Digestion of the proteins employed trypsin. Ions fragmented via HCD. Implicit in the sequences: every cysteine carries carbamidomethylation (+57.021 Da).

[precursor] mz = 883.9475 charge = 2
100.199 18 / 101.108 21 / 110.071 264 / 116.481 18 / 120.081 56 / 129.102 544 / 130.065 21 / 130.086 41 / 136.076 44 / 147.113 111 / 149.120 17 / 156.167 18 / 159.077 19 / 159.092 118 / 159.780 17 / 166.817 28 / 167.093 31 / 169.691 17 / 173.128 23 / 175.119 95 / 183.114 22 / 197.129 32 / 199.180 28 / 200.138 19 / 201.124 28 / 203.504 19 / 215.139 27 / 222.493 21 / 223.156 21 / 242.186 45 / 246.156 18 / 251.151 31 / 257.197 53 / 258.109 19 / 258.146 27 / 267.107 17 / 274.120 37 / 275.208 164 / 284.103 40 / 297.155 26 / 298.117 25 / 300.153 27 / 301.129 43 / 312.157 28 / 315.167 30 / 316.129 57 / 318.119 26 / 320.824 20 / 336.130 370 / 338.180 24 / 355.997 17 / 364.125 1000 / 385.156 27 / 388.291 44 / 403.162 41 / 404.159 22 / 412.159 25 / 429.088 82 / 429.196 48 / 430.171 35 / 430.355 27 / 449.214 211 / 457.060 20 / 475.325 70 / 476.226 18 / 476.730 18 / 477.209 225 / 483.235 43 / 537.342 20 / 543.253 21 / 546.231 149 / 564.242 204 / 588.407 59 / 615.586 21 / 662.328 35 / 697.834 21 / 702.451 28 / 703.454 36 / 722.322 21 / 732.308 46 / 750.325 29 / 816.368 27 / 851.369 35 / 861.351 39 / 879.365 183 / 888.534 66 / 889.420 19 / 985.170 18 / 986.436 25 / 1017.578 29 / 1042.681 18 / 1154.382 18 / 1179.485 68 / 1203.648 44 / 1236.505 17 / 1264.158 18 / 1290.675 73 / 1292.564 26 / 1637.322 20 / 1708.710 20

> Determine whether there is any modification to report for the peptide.
Yes, the peptide bears cyclisation to pyroglutamate on the N-terminus.

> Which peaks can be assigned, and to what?
* 147.113 = y1
* 275.208 = y2
* 388.291 = y3
* 475.325 = y4
* 588.407 = y5
* 702.451 = y6
* 888.534 = y7
* 1017.578 = y8
* 1203.648 = y9
* 1290.675 = y10
* 364.125 = b3
* 477.209 = b4
* 564.242 = b5
* 750.325 = b6
* 879.365 = b7
* 1179.485 = b9
* 1292.564 = b10
* 129.102 = y1-H2O
* 130.086 = y1-NH3
* 257.197 = y2-H2O
* 546.231 = b5-H2O
* 732.308 = b6-H2O
* 861.351 = b7-H2O
* 336.130 = a3
* 449.214 = a4
* 722.322 = a6
* 851.369 = a7
* 173.128 = int(LS-CO)
* 183.114 = int(LS-H2O)
* 201.124 = int(LS)
* 223.156 = int(HL-CO)
* 242.186 = int(IK)
* 251.151 = int(HL)
* 274.120 = int(SW)
* 297.155 = int(NLS-H2O)
* 298.117 = int(WE-H2O)
* 301.129 = int(WN)
* 315.167 = int(NLS)
* 316.129 = int(WE)
* 338.180 = int(HLS)
* 403.162 = int(SWE)
* 412.159 = int(EWN-H2O)
* 430.171 = int(EWN)
* 543.253 = int(EWNL)
* 101.108 = Imm-K
* 110.071 = Imm-H
* 159.092 = Imm-W

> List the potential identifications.
(-17.03)-QDHLSWEWNLSIKK, 0.99

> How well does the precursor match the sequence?
The deviation from the calculated m/z of 883.9467 is +0.9 ppm.

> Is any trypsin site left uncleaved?
1, located after K13.